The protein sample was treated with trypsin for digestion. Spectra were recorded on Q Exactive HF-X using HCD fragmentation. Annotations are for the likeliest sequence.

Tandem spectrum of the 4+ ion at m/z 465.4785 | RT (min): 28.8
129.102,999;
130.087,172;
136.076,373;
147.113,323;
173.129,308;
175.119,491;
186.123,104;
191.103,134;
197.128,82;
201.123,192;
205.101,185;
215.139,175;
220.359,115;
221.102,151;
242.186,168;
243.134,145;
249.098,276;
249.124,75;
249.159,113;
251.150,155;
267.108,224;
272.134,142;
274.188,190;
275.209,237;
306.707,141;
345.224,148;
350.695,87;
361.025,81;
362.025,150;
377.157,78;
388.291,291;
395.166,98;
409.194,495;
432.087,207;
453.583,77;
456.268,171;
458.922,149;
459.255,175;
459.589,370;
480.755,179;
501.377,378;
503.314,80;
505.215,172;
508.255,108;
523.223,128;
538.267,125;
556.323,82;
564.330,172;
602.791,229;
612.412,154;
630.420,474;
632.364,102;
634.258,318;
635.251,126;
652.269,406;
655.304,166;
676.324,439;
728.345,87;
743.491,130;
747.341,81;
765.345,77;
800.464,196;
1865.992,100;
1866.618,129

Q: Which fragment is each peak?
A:
175.119 y1
480.755 y7^2+
538.267 y8^2+
602.791 y9^2+
676.324 y10^2+
272.134 b2
409.194 b3
205.101 b3^2+
508.255 b4
136.076 imm(Y)

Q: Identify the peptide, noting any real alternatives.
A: RDHVFEDSYRELHR [high]

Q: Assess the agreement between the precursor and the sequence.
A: The mass error is -1.2 ppm, as the calculated m/z is 465.4790.

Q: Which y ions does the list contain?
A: y1, y7, y8, y9 and y10.

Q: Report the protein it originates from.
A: E3 ubiquitin-protein ligase HUWE1 (HUWE1, Q7Z6Z7), residues 4023 to 4036.

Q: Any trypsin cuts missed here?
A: Missed after R1 and R10; count 2.